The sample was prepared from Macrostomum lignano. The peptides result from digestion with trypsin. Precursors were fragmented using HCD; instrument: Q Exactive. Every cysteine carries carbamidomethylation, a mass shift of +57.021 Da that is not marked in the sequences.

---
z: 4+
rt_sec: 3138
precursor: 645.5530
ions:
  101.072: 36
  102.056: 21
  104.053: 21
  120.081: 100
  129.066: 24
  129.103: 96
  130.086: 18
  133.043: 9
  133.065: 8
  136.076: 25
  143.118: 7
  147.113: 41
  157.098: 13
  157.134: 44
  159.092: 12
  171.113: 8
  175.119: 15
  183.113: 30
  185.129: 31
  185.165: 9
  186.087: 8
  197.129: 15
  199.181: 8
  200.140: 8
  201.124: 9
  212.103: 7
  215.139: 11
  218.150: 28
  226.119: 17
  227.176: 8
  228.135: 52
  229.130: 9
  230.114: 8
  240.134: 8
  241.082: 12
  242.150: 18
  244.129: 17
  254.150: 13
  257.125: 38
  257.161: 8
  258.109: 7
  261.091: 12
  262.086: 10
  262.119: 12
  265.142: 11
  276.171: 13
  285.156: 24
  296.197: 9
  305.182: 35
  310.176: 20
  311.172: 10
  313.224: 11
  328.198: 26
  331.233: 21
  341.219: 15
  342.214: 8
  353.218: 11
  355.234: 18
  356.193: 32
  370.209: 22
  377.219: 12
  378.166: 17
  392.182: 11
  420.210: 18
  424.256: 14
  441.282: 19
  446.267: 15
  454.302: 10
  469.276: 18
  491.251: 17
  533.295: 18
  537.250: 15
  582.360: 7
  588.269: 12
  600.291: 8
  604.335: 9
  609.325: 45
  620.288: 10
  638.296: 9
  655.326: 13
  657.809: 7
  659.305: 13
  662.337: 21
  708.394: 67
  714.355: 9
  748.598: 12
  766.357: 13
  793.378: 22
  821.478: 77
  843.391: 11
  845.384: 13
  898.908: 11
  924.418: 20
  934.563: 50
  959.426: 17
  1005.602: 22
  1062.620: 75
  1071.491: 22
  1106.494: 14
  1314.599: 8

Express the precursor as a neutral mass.
Using (m/z − 1.00728) × 4, the mass is 2578.183 Da.

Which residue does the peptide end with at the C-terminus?
Lysine (K)

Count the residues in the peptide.
It contains 21 residues.

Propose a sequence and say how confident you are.
* KFTCTQQEEIDKFMMELDGTK, probability 99%

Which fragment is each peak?
immonium F (120.081), y1-H2O (129.103), y1 (147.113), immonium Q (101.072), y3 (305.182), y7 (793.378), y9 (1071.491), y6 (662.337), immonium M (104.053), immonium E (102.056), y8 (924.418), y1-NH3 (130.086), y4 (420.210), y5 (533.295), b15++ (959.426), b4 (537.250), b2 (276.171), b6 (766.357), b3 (377.219), y15-NH3++ (898.908), y14++ (843.391), b5-H2O (620.288), immonium C(cam) (133.043), y12++ (714.355), b5 (638.296), y10++ (600.291), y11 (1314.599), y11++ (657.809)